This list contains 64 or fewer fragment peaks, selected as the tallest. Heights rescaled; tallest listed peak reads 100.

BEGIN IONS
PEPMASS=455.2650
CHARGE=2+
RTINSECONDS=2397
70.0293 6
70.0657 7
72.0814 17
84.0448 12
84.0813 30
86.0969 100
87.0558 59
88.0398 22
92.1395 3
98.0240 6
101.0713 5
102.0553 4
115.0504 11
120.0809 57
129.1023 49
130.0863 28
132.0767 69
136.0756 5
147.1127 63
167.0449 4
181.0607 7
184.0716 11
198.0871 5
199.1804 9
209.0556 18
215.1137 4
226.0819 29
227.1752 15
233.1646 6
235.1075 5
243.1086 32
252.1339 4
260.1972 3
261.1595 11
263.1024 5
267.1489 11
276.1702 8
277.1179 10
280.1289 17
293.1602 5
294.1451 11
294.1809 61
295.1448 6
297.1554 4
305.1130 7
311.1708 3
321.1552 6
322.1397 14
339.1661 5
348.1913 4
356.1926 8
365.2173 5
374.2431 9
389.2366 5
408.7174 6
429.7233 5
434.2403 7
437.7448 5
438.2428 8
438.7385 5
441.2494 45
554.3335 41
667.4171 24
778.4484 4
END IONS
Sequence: NQLLFFK - 99%
Formula: C45H68N10O10 | Error: +3.8 ppm | Intensity explained: 68% | Protein: Lysine--tRNA ligase (lysS, A3DJ85) | Species: Acetivibrio thermocellus | Neutral mass: 908.515 Da | Order taken from the database: N1-Q2
Matched peaks:
immonium Q-NH3 84.0448
immonium K-NH3 84.0813
immonium L/I 86.0969
a1+ 87.0558
immonium Q 101.0713
immonium F 120.0809
y1-H2O+ 129.1023
y1-NH3+ 130.0863
y1+ 147.1127
internal-LL-CO 199.1804
a2+ 215.1137
b2-NH3+ 226.0819
internal-LL 227.1752
internal-LF-CO 233.1646
b2+ 243.1086
internal-LF 261.1595
internal-FF-CO 267.1489
y2-H2O+ 276.1702
y2+ 294.1809
internal-FF 295.1448
b3-NH3+ 339.1661
b3+ 356.1926
internal-LLF 374.2431
y3+ 441.2494
y4+ 554.3335
y5+ 667.4171
y6-NH3+ 778.4484

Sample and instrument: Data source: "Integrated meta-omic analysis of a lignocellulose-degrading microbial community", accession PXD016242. Sample conditions: organism: SEM1b microbial consortium (Ruminiclostridium thermocellum, Coprothermobacter proteolyticus, Methanothermobacter thermautotrophicus and others); material: cells from culture; medium: spruce cellulose medium; time: 23 h. The peptides come from proteins digested with trypsin. Instrument: Q Exactive, HCD.